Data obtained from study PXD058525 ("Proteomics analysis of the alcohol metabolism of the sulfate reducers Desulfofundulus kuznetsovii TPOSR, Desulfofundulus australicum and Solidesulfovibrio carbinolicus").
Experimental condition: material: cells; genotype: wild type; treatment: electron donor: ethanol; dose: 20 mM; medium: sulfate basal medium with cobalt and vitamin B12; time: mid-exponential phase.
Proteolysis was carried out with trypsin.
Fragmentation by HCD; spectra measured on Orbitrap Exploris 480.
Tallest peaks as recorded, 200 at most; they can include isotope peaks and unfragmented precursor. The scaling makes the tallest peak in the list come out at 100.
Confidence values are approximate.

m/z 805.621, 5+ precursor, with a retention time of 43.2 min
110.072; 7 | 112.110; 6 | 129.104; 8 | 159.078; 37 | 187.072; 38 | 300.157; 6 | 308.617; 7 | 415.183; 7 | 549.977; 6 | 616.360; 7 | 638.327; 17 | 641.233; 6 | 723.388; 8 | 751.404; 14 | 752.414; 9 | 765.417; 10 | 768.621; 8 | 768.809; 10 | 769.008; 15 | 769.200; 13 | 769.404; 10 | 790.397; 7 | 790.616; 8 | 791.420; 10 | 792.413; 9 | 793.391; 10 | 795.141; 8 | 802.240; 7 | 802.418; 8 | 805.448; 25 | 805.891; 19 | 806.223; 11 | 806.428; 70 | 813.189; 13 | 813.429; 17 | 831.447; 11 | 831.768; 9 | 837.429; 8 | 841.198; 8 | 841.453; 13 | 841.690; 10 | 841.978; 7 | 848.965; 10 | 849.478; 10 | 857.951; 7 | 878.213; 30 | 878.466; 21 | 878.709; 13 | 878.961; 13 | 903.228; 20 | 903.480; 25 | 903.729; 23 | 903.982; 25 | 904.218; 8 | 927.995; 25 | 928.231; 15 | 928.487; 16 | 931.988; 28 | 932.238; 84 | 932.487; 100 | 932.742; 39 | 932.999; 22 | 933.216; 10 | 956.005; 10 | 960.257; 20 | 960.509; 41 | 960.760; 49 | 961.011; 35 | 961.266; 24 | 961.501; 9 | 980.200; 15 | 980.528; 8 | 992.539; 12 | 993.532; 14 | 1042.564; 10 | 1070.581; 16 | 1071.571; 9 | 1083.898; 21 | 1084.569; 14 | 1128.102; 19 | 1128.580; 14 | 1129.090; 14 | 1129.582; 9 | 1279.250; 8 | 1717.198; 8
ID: DALDTFLSSHFSVLHVDGVESAADNKLLYKLSFTQR, 0.90
Modifications: none | Chemical formula: C181H279N47O57 | Calculated mass: 4023.0378 Da | Matched intensity: 16% | Observed mass: 4023.069 Da | Order taken from the database: D1-A2, T5-V16, G18-V19, S21-A22, A23-L28, Y29-K30, S32-R36
Fragment ions: 110.072 imm H, 159.078 a2, 187.072 b2, 300.157 b3, 415.183 b4, 638.327 y5, 751.404 y6, 752.414 y6 iso1, 848.965 y14^2, 927.995 y16^2, 992.539 y17^2, 1042.564 y8, 1070.581 y19^2, 1128.102 y20^2